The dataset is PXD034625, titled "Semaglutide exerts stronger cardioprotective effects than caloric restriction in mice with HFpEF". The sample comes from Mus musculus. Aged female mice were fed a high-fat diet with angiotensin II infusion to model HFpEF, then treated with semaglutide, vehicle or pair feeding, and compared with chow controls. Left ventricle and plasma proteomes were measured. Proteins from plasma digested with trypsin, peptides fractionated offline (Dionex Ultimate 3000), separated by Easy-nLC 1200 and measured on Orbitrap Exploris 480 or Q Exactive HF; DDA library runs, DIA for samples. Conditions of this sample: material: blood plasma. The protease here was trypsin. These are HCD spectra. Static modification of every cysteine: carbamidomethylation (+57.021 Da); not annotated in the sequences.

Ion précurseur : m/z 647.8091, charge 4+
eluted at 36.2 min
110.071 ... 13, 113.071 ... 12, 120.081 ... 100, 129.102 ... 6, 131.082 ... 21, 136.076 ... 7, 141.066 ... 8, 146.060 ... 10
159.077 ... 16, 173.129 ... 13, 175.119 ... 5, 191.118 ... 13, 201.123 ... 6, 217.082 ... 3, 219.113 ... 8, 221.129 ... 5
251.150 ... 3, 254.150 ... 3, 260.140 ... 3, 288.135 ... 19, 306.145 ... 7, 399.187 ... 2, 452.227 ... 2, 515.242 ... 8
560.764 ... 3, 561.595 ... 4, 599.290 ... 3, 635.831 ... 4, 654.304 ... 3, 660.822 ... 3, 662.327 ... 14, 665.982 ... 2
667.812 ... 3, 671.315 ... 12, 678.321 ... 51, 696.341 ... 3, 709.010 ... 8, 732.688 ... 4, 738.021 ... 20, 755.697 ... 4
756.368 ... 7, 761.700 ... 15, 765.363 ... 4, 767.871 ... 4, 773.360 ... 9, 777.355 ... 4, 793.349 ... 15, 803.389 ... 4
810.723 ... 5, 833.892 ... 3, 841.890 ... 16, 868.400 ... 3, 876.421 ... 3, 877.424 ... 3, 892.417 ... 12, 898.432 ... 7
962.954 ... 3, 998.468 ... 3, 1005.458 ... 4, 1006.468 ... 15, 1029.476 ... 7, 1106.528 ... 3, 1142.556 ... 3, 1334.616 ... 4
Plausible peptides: {"GTFASLSELHCDKLHVDP(+15.99)ENFR": "weak, 50%"}
Observed mass: 2587.207 Da
Peaks accounted for:
110.071 Imm-H
120.081 Imm-F
131.082 a_2
141.066 b_2-18
159.077 b_2
173.129 internal SL-28
175.119 y_1
191.118 internal FA-28
201.123 internal SL
217.082 internal SE
219.113 internal FA
251.150 internal LH
288.135 b_3-18
306.145 b_3
515.242 y_8^2+
561.595 y_13^3+
635.831 y_10^2+
671.315 y_16^3+
678.321 y_5
709.010 y_17^3+
738.021 y_18^3+
761.700 y_19^3+
773.360 y_12^2+
793.349 y_6
810.723 y_20^3+
841.890 y_13^2+
892.417 y_7
962.954 y_15^2+
1006.468 y_16^2+
1029.476 y_8
1106.528 y_18^2+
1142.556 y_9